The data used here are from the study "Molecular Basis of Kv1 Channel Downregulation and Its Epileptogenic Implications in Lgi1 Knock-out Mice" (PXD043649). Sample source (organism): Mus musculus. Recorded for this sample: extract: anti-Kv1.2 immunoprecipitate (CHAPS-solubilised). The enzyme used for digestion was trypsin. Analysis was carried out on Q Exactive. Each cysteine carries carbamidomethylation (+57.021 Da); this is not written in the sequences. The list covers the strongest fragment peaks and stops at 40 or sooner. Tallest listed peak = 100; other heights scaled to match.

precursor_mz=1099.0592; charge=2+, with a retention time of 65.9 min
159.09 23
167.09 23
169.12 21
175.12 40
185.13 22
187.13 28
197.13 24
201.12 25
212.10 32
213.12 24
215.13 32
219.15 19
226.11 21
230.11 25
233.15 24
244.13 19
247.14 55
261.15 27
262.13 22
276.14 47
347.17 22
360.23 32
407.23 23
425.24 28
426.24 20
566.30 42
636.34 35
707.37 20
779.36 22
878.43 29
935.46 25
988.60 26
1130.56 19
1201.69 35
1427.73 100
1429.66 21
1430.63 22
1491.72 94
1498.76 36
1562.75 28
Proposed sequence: VFLFQAPSLEQM(ox)QSWITR
Probability: 90%
Calculated monoisotopic mass: 2196.1038 Da
Explained intensity: 36%
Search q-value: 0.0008
Source protein: PH and SEC7 domain-containing protein 1 (Psd, Q5DTT2)
Location: 846-863
Protein's organism: Mus musculus
Precursor neutral mass: 2196.104 Da
Annotation: y1+ at 175.12 | a2+ at 219.15 | b2+ at 247.14 | int. FQA at 347.17 | b3+ at 360.23 | y9-CH4SO+ at 1130.56 | y12-CH4SO+ at 1427.73 | y12+ at 1491.72 | y13-CH4SO+ at 1498.76 | y13+ at 1562.75